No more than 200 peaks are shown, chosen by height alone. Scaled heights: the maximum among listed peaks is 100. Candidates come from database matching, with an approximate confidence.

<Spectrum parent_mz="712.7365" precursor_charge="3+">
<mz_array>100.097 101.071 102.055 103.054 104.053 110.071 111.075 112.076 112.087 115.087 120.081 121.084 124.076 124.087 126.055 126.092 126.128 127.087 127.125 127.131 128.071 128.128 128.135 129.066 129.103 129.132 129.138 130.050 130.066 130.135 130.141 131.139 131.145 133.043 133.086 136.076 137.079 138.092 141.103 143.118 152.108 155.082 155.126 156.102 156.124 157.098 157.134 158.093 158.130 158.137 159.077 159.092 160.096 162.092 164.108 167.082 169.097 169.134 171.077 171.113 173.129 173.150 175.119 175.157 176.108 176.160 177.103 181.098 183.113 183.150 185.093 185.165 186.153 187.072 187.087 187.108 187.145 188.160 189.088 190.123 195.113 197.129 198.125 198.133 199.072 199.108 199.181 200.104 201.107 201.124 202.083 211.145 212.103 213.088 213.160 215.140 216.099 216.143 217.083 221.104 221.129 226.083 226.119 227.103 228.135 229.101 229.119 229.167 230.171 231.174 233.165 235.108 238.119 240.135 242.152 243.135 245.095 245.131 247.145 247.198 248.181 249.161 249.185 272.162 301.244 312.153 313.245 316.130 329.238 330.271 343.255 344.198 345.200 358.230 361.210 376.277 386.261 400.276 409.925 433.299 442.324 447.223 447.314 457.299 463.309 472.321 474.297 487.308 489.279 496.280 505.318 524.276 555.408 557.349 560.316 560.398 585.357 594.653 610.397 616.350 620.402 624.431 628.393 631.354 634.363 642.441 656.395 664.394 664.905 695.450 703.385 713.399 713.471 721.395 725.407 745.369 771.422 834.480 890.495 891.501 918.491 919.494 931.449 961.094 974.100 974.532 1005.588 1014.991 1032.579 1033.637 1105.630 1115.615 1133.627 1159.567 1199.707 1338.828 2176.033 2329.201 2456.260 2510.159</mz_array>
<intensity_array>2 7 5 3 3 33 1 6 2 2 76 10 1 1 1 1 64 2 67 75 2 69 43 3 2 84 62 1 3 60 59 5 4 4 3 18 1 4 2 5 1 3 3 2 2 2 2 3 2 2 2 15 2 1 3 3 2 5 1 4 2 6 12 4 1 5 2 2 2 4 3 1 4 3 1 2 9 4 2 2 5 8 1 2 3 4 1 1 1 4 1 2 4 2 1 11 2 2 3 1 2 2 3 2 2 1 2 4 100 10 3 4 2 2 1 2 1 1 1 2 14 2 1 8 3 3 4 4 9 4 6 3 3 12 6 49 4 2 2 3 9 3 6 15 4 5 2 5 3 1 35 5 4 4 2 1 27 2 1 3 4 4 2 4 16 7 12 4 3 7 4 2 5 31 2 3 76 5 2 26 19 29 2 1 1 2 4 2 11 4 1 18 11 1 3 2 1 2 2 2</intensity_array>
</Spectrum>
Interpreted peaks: 376.277 y1 +K(+229.16), 505.318 y2 +E, 634.363 y3 +E, 721.395 y4 +S, 834.480 y5 +L, 891.501 y6 +G, 1105.630 y8 +TL, 358.230 b1 +(+229.16)-Q, 457.299 b2 +V, 585.357 b3 +Q, 656.395 b4 +A, 771.422 b5 +D, 918.491 b6 +F, 487.308 y2-H2O, 616.350 y3-H2O, 703.385 y4-H2O, 890.495 a6, 143.118 internal LG-CO, 159.077 internal AD-CO, 171.113 internal LG, 173.129 internal LS-CO, 183.113 internal LS-H2O, 187.072 internal AD, 187.145 internal IT-CO, 189.088 internal SE-CO, 197.129 internal IT-H2O, 199.072 internal SE-H2O, 200.104 internal QA, 201.124 internal LS, 215.140 internal IT, 217.083 internal SE, 228.135 internal VQ, 272.162 internal TLG, 447.223 internal ADFI, 101.071 Q immonium, 102.055 E immonium, 120.081 F immonium, 230.171 tag ion, 126.128 reporter ion, 127.125 reporter ion, 127.131 reporter ion, 128.128 reporter ion, 128.135 reporter ion, 129.132 reporter ion, 129.138 reporter ion, 130.135 reporter ion, 130.141 reporter ion, 131.139 reporter ion, 131.145 reporter ion, 121.084 F immonium isotope, 198.133 internal IT-H2O isotope, 216.143 internal IT isotope, 231.174 tag ion isotope
Sequence: (+229.16)-QVQADFITLGLSEEK(+229.16)
Certainty: 99%
Also possible: -
Elemental formula: C90[13C]8H160N20[15N]2O30 | Mass error: -0.1 ppm | Bond coverage: 13 of 14 | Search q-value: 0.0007 | From protein: COMM domain-containing protein 7 (COMMD7, Q86VX2) | Protein positions: 91-105 | Species: Homo sapiens | Measured neutral mass: 2135.188 Da | Residues whose order the peaks leave open: T8-L9

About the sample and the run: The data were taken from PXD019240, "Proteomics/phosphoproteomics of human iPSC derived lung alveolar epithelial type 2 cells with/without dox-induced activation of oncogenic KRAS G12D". Source organism: Homo sapiens. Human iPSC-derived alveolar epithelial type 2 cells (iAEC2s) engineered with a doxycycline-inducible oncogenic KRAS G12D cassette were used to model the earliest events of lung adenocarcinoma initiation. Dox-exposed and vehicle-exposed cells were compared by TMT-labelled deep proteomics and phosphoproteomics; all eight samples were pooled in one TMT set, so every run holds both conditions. Recorded for this sample: strain: iPSC line with NKX2-1 GFP and SFTPC tdTomato reporters; material: iPSC-derived alveolar epithelial type 2 cells; genotype: doxycycline-inducible KRAS G12D in AAVS1; extract: whole proteome; tmt mix: doxycycline vs vehicle. The peptides result from digestion with trypsin. Acquired on Q Exactive HF-X. Multiply charged fragments may be listed at their singly charged m/z, since the data were charge-deconvoluted.